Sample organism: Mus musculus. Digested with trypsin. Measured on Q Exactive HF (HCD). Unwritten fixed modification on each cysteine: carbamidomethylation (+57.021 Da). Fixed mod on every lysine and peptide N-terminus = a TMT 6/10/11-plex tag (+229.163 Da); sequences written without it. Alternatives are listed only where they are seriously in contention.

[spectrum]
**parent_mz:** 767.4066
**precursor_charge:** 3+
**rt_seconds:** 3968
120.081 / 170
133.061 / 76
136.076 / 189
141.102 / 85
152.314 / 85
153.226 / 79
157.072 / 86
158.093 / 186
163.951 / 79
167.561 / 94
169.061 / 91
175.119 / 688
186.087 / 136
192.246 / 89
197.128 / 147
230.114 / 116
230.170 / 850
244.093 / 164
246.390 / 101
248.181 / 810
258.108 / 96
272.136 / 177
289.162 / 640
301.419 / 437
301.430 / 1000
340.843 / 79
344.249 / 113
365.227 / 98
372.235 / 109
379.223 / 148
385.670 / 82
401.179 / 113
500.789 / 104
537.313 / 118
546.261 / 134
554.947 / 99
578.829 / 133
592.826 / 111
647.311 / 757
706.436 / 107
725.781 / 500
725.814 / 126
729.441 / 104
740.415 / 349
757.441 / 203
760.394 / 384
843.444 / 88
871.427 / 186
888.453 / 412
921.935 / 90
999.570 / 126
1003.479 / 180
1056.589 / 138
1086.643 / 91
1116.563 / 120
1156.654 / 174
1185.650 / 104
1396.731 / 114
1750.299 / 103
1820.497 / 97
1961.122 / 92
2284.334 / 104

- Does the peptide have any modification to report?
  No, none.

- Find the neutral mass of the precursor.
  By the relation M = (m/z − 1.00728) × 3, M is 2299.198 Da.

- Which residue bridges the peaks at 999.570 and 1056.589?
  For a gap of 57.019, the match is glycine (G), with residue mass 57.021.

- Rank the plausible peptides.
  RIEELEGQLDQLTQENR
P(correct): 0.99

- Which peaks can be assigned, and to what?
  y_1 +R at 175.119; y_2 +N at 289.162; y_4 +QE at 546.261; y_5 +T at 647.311; y_6 +L at 760.394; y_7 +Q at 888.453; y_8 +D at 1003.479; y_9 +L at 1116.563; b_4 at 757.441; b_4²⁺ at 379.223; b_6 +LE at 999.570; b_7 +G at 1056.589; b_8²⁺ +Q at 592.826; y_1-NH3 at 158.093; y_2-NH3 at 272.136; y_3-NH3 at 401.179; y_7-NH3 at 871.427; b_4-NH3 at 740.415; a_4 at 729.441; cleaved tag at 230.170

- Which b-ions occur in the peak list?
  b4, b6, b7 and b8.

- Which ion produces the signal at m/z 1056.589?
  You are looking at b_7 at m/z 1056.589, which corresponds to the first 7 residues (RIEELEG), charge 1+.

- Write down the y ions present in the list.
  y1, y2, y4, y5, y6, y7, y8 and y9.

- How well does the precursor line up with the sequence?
  The mass error is +0.4 ppm, as the calculated m/z is 767.4063.